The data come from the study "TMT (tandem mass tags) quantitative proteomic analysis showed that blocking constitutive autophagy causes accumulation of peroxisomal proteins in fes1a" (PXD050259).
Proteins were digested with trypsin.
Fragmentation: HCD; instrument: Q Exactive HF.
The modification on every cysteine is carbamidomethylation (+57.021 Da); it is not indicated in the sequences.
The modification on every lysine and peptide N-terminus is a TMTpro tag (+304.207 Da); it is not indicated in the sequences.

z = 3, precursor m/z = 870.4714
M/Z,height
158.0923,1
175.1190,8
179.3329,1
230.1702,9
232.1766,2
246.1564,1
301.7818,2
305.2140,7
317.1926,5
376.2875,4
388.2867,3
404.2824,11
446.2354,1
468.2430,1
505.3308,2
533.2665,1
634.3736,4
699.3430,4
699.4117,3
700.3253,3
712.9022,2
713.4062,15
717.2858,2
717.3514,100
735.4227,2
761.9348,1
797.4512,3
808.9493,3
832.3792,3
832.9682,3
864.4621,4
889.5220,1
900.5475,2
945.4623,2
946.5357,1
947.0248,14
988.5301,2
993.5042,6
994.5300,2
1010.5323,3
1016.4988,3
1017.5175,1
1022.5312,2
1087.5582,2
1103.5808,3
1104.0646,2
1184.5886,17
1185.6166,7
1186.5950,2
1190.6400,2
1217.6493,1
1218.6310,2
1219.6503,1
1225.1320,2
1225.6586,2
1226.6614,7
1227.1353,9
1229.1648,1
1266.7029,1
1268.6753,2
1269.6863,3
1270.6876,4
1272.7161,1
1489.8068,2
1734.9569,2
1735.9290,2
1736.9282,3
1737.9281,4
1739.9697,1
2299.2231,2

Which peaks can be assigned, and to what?
* 158.09 = y1-NH3
* 175.12 = y1
* 246.16 = y2
* 305.21 = intact tag
* 317.19 = y3
* 376.29 = a1
* 404.28 = b1
* 446.24 = y4
* 468.24 = PAALD internal
* 505.33 = b2
* 533.27 = y5
* 634.37 = b3
* 699.34 = y7-H2O
* 700.33 = y7-NH3
* 713.41 = b7 2+
* 717.35 = y7
* 735.42 = b4
* 761.93 = b8 2+
* 797.45 = b9 2+
* 808.95 = y13 2+
* 832.38 = y8
* 832.97 = b10 2+
* 864.46 = b5
* 945.46 = y9
* 947.02 = b12 2+
* 993.50 = b6
* 1016.50 = y10
* 1184.59 = y12

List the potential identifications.
VTETEEKPAALDPSSEAAR
Certainty: 99%

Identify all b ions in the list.
b1, b2, b3, b4, b5, b6, b7, b8, b9, b10 and b12.